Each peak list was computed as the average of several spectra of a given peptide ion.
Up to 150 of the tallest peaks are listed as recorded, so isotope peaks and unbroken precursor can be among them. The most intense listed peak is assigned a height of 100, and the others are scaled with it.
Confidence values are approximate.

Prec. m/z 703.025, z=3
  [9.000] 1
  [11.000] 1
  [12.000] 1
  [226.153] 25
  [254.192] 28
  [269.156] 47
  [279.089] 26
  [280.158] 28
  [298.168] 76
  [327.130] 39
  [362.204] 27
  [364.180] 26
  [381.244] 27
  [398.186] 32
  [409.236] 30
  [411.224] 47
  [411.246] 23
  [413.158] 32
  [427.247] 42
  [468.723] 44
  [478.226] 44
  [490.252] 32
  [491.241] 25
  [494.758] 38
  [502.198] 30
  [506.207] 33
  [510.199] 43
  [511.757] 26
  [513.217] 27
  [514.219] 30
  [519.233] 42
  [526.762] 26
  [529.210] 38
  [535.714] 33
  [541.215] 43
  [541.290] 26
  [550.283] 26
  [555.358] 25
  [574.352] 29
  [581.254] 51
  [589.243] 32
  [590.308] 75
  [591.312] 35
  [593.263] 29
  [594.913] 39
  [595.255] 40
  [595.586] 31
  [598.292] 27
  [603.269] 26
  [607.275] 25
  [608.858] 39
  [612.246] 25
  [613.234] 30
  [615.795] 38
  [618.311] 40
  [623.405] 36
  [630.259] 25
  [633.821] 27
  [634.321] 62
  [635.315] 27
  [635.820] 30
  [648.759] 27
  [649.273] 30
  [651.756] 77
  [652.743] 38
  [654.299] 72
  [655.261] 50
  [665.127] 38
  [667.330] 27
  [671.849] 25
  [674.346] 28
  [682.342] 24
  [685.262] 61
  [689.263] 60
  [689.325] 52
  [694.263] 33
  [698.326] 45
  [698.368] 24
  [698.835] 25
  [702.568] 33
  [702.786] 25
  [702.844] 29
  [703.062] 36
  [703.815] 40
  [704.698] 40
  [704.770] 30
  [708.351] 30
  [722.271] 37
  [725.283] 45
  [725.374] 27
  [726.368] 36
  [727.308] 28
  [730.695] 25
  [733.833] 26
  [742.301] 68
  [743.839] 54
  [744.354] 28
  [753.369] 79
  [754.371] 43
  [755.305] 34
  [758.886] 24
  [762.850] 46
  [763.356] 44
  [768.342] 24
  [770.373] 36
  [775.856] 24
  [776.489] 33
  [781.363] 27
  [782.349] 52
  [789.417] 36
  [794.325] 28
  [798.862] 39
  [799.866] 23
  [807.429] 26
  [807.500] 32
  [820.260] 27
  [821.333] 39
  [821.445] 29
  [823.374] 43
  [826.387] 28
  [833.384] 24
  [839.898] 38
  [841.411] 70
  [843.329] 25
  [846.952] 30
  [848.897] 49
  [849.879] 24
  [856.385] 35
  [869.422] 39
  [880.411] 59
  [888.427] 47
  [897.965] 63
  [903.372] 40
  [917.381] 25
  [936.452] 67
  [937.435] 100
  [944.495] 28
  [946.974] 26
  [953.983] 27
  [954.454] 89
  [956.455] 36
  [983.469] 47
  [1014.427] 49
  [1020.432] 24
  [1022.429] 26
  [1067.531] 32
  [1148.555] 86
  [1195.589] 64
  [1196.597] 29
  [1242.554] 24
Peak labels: {"411.246": "y4", "841.411": "y8", "427.247": "b4", "590.308": "b5", "753.369": "b6", "954.454": "b8", "1067.531": "b9", "1195.589": "b10", "409.236": "b4-H2O", "936.452": "b8-H2O", "937.435": "b8-NH3", "725.374": "a6", "591.312": "b5 M+1", "754.371": "b6 M+1", "1196.597": "b10 M+1"}
First choice: VLVDYYNSLQAEEATPVPV
P(correct): 0.90
Order not fixed by the main ion series: V1-D4, N7-S8, E12-T15, P16-V19

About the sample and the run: The analysed material came from Zea mays. The fragmentation method was CID.